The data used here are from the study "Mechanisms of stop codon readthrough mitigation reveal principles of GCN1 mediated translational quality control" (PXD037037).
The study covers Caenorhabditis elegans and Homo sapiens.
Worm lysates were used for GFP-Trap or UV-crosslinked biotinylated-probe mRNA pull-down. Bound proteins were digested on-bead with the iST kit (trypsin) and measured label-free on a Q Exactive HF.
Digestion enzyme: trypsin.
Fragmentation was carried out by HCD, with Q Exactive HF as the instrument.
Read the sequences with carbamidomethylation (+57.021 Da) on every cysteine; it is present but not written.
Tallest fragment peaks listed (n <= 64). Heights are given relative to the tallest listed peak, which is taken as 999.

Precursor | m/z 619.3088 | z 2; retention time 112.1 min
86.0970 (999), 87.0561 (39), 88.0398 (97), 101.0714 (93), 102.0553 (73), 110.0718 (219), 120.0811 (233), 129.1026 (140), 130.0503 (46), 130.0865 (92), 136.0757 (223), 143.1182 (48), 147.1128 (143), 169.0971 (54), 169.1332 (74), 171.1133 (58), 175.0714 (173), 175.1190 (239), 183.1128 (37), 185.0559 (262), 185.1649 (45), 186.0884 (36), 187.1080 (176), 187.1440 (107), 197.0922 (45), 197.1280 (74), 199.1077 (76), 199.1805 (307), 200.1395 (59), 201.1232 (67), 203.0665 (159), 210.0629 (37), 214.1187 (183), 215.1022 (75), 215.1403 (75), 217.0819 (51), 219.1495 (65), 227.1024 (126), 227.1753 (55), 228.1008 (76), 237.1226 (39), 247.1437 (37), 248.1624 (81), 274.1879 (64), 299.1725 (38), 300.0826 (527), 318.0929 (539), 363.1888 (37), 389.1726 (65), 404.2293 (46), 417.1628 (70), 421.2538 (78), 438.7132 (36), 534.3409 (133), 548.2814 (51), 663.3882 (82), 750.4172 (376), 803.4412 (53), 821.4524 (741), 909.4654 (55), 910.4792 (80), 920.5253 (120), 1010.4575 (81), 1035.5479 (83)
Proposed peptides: {"DSDVASELFVR": "confident"}
Molecular formula: C53H84N14O20 | Precursor error: +3.6 ppm | Backbone bonds with an ion: 9 of 10 | From protein: Cathepsin B-like cysteine proteinase 3 (cpr-3, P43507) | Position in protein: 74-84 | Protein's organism: Caenorhabditis elegans
Fragment matches:
86.10 L/I immonium
88.04 a1
102.06 E immonium
120.08 F immonium
143.12 internal VA-28
171.11 internal VA
175.07 a2
175.12 y1
185.06 b2-18
187.11 internal DV-28
203.07 b2
215.10 internal DV
217.08 internal SE
219.15 internal FV-28
247.14 internal FV
274.19 y2
300.08 b3-18
318.09 b3
404.23 y3-17
417.16 b4
421.25 y3
534.34 y4
663.39 y5
750.42 y6
803.44 y7-18
821.45 y7
920.53 y8
1035.55 y9